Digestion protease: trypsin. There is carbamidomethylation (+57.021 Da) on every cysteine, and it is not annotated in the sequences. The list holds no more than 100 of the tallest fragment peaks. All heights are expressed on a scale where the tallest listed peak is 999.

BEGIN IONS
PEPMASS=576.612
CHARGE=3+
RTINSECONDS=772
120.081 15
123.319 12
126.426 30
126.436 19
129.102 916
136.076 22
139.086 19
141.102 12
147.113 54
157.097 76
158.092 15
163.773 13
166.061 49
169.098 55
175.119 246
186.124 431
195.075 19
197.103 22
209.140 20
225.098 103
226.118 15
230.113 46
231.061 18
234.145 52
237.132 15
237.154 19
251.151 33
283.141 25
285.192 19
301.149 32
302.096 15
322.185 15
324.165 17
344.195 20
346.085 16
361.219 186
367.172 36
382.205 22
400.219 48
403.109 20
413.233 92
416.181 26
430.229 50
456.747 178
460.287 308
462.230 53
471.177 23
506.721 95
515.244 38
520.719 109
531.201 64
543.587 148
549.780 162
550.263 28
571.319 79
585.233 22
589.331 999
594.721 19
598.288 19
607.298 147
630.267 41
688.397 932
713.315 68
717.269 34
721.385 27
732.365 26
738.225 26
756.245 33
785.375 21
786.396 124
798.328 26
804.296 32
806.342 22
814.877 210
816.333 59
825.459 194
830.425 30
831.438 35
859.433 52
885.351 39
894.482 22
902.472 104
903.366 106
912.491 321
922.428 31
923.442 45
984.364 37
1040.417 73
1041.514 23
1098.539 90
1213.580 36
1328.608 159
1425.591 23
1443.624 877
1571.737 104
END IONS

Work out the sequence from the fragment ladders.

The precursor is at m/z 576.612, its charge is 3+, and its neutral mass is 1726.814 Da.

The y ions, taken from the C-terminus, build up from water plus a proton (19.018):
y1 175.119: +156.101 = R
y3 361.219: +186.100 = a gap (could be S + V, in either order)
y4 460.287: +99.068 = V
y5 589.331: +129.044 = E
y6 688.397: +99.066 = V
y7 825.459: +137.062 = H
y8 912.491: +87.032 = S
y10 1098.539: +186.048 = a gap (could be A + D, or E + G, in either order)
y11 1213.580: +115.041 = D
y12 1328.608: +115.028 = D
y13 1443.624: +115.016 = D
y14 1571.737: +128.113 = K
Spacing between the final y ion and MH+: 156.08 = a gap (could be R, or G + V, in either order)

b-ion ladder, read starting at the N-terminus, from a single proton (1.007):
b(n) 157.097: +156.090 = a gap (could be R, or G + V, in either order)
b(n) 285.192: +128.095 = K
b(n) 400.219: +115.027 = D
b(n) 515.244: +115.025 = D
b(n) 630.267: +115.023 = D
b(n) 816.333: +186.066 = a gap (could be W, or A + D, or E + G, in either order)
b(n) 903.366: +87.033 = S
b(n) 1040.417: +137.051 = H

These steps get as far as <gap 156.090>KDDD<gap 186.066>SHVEV<gap 186.100>R, leaving the gaps open.

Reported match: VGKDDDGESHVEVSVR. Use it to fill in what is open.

156.090: VG, 156.090 by calculation
186.066: GE, 186.064 by calculation
186.100: SV, 186.100 by calculation
Whole peptide: calculated 1726.812 Da, measured 1726.814.

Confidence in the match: confident
Ion assignments: 175.119 (y1), 361.219 (y3), 460.287 (y4), 589.331 (y5), 688.397 (y6), 825.459 (y7), 413.233 (y7^2), 912.491 (y8), 456.747 (y8^2), 1098.539 (y10), 549.780 (y10^2), 1213.580 (y11), 607.298 (y11^2), 1328.608 (y12), 1443.624 (y13), 1571.737 (y14), 814.877 (y15^2), 543.587 (y15^3), 157.097 (b2), 285.192 (b3), 400.219 (b4), 515.244 (b5), 630.267 (b6), 816.333 (b8), 903.366 (b9), 1040.417 (b10), 520.719 (b10^2), 158.092 (y1-NH3), 344.195 (y3-NH3), 571.319 (y5-H2O), 894.482 (y8-H2O), 598.288 (y11-H2O^2), 713.315 (y13-H2O^2), 139.086 (b2-H2O), 382.205 (b4-H2O), 798.328 (b8-H2O), 885.351 (b9-H2O), 129.102 (a2), 186.124 (int(GK)), 197.103 (int(SH-CO)), 209.140 (int(HV-CO)), 225.098 (int(SH)), 231.061 (int(DD)), 237.132 (int(HV)), 301.149 (int(GKD)), 302.096 (int(DGE)), 324.165 (int(SHV)), 346.085 (int(DDD)), 403.109 (int(DDDG))